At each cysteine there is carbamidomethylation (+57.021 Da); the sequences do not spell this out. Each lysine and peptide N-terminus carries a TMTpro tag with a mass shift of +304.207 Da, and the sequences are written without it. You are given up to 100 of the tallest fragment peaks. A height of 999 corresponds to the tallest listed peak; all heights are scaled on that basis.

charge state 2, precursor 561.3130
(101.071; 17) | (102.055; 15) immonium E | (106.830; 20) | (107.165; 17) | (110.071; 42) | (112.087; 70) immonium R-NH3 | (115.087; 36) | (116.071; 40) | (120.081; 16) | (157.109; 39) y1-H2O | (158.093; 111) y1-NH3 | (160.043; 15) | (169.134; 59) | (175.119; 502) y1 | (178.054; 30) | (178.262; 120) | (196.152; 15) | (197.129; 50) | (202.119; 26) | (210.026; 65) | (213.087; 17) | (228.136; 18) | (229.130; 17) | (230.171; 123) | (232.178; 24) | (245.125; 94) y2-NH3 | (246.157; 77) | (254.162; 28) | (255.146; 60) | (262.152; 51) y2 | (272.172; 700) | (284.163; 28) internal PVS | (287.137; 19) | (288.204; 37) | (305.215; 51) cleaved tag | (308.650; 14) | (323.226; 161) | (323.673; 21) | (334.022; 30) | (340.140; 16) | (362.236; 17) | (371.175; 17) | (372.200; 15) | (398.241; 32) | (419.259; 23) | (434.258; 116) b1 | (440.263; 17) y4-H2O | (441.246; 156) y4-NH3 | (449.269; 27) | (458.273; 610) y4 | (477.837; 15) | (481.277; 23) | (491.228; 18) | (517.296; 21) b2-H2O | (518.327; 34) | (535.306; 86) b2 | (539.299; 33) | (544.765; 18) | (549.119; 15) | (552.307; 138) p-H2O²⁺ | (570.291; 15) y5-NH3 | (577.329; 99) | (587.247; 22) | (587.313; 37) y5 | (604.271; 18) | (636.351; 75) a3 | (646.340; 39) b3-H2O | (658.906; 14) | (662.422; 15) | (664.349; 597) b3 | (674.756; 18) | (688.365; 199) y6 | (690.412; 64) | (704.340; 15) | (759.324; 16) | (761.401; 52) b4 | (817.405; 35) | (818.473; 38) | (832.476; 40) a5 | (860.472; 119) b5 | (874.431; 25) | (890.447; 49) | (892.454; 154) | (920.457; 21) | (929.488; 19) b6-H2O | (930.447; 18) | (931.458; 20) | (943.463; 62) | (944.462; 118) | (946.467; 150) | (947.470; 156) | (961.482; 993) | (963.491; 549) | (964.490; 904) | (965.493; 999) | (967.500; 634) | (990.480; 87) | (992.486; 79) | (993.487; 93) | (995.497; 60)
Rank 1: ETEPVSR
Chance of being right: 0.99
Modified residues: only the fixed ones; Formula: C41[13C]7H81N11[15N]2O17; Error: +5.8 ppm; Matched intensity: 30%; Cleavages seen: 6 of 6; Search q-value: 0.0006; Measured neutral mass: 1120.611 Da; Stretches of unproven order: none

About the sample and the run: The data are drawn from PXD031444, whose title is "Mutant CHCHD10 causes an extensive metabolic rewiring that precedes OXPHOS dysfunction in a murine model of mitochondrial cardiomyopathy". The sample under study is from Mus musculus. Conditions of this sample: material: heart. The peptides result from digestion with trypsin. Fragmentation: HCD; instrument: Orbitrap Fusion Lumos.